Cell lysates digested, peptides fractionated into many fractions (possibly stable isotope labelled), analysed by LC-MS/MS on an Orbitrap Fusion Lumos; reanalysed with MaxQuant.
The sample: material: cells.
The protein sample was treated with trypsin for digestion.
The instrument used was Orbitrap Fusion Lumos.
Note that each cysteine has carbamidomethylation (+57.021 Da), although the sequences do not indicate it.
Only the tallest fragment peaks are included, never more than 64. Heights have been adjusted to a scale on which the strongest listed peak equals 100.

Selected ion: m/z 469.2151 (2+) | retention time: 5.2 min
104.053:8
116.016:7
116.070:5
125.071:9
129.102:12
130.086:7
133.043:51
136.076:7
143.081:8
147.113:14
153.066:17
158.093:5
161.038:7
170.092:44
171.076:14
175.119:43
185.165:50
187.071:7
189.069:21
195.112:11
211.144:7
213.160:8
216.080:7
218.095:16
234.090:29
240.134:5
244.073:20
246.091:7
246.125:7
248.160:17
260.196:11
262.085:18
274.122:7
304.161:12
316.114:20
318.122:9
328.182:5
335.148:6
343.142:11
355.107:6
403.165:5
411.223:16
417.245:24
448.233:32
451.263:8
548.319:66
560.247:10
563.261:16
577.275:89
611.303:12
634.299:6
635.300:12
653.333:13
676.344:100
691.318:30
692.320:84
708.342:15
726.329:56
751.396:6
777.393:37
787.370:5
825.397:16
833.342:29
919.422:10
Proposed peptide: CTVCLER
How sure: 0.99
Mods: only the fixed ones; Chemical formula: C36H64N12O13S2; Calculated mass: 936.4157 Da; Precursor error: -0.1 ppm; Explained intensity: 36%; Bond coverage: 6 of 6; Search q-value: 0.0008; Neutral mass: 936.416 Da; Order taken from the database: none
Fragment assignments: 676.34 -> y(5) | 577.28 -> y(4) | 133.04 -> a(1) | 175.12 -> y(1) | 777.39 -> y(6) | 234.09 -> a(2) | 417.25 -> y(3) | 244.07 -> b(2)-H2O | 262.09 -> b(2) | 304.16 -> y(2) | 343.14 -> b(3)-H2O | 560.25 -> y(4)-NH3 | 403.17 -> int. CLE | 158.09 -> y(1)-NH3